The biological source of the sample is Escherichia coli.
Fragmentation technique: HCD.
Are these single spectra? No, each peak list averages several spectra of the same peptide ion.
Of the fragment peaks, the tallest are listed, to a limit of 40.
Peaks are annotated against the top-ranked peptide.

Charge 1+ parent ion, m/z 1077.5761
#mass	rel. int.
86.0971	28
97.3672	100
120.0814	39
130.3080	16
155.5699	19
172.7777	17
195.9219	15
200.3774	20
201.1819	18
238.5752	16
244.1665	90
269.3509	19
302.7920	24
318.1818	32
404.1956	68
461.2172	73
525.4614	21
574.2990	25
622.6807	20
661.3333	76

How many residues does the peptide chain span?
Length: 10 residues.

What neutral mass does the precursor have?
It comes to 1076.569 Da, via (m/z − 1.00728) × 1.

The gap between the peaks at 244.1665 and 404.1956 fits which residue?
The gap is 160.0291, which matches cysteine (C) with carbamidomethylation, residue mass 160.0306.

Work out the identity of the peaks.
- y2, 244.1665
- y3, 404.1956
- y4, 461.2172
- y5, 574.2990
- y6, 661.3333
- b3, 318.1818
- Imm-L/I, 86.0971
- Imm-F, 120.0814

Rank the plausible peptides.
IGFVSLGC[+57.0215]PK [99%]

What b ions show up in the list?
b3.

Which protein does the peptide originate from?
Ribosomal protein uS12 methylthiotransferase RimO (rimO, P0AEI4), residues 10 to 19.